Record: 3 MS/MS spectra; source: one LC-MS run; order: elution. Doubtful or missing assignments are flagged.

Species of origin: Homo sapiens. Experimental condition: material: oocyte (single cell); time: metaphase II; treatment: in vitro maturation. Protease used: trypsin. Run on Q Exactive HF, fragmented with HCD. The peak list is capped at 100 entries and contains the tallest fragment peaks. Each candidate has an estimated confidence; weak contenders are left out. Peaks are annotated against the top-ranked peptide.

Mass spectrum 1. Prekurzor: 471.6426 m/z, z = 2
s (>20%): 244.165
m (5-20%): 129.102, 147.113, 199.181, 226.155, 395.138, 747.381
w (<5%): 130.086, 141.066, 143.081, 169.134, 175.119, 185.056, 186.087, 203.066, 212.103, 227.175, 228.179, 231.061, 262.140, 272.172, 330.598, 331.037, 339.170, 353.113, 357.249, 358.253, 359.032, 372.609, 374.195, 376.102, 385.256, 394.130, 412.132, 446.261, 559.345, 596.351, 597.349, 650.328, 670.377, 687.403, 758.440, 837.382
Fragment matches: none made
Hits: no reliable match

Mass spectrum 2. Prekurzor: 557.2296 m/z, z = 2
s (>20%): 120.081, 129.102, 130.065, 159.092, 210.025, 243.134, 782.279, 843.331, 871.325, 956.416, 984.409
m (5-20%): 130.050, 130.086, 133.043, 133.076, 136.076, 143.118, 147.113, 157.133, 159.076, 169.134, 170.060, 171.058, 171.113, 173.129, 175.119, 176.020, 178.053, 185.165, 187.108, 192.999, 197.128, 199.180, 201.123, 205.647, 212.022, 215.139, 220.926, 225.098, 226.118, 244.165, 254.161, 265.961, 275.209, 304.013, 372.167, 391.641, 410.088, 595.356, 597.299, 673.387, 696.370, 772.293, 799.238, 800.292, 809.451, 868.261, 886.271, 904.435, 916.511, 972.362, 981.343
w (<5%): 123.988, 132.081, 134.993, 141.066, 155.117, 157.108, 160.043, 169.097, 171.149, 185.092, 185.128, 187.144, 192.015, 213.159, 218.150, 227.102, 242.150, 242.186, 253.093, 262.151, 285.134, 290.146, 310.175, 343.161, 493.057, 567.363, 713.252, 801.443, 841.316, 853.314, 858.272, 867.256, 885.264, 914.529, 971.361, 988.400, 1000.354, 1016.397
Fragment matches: none made
Hits: unknown

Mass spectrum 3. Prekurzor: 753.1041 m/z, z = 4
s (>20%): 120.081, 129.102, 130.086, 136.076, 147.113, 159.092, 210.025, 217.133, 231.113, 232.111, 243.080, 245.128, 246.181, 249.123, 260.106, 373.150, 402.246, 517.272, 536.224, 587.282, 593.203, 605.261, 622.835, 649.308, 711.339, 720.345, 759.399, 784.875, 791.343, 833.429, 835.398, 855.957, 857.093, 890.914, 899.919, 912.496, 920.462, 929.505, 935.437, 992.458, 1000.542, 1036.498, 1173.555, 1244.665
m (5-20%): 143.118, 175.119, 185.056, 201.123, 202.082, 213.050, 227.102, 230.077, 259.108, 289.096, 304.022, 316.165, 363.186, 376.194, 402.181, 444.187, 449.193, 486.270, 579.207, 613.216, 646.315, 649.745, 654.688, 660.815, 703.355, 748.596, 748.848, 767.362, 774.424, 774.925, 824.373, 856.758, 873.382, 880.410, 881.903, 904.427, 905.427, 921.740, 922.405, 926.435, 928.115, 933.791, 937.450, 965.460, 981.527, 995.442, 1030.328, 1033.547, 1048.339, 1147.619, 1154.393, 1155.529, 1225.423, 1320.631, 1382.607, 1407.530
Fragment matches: none made
Hits: no peptide assigned